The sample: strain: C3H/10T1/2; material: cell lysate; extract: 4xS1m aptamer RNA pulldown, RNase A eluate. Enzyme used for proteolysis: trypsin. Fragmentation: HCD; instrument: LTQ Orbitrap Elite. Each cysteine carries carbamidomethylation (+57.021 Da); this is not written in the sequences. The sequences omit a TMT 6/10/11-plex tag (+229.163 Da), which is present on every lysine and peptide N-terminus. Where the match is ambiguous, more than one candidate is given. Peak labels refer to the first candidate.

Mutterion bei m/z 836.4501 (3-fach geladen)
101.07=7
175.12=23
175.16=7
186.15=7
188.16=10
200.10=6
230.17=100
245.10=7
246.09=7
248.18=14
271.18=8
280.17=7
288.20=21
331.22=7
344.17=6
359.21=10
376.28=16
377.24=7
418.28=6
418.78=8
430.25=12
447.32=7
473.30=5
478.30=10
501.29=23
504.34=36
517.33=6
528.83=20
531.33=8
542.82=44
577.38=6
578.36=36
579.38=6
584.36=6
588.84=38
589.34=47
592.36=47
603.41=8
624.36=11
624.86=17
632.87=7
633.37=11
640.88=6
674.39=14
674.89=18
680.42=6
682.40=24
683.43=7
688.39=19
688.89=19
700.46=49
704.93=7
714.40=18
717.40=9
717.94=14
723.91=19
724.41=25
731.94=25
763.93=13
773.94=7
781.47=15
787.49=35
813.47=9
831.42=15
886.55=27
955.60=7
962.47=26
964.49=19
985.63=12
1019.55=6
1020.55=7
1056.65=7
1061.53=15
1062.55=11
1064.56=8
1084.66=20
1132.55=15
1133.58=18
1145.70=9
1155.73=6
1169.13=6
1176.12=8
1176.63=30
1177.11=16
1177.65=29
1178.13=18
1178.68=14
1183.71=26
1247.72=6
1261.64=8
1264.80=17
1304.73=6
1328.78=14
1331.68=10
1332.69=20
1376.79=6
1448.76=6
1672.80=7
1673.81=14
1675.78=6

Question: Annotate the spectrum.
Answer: y_1 (175.12); y_2 (288.20); y_6 (717.40); y_7 (831.42); y_8 (962.47); y_9 (1061.53); y_12 (1331.68); y_15 (1672.80); b_1 (377.24); b_3²⁺ (418.28); b_5²⁺ (531.33); b_6²⁺ (588.84); b_7 (1247.72); b_7²⁺ (624.36); b_8²⁺ (688.39); b_9²⁺ (723.91); y_2-NH3 (271.18); immonium Q (101.07); whole tag (230.17); b_6²⁺ M+1 (589.34); b_7²⁺ M+1 (624.86); b_8²⁺ M+1 (688.89); b_9²⁺ M+1 (724.41); y_15 M+1 (1673.81)

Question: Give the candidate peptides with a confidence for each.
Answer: FKTPEDAQAVMNAQTEIR (prob. 0.99)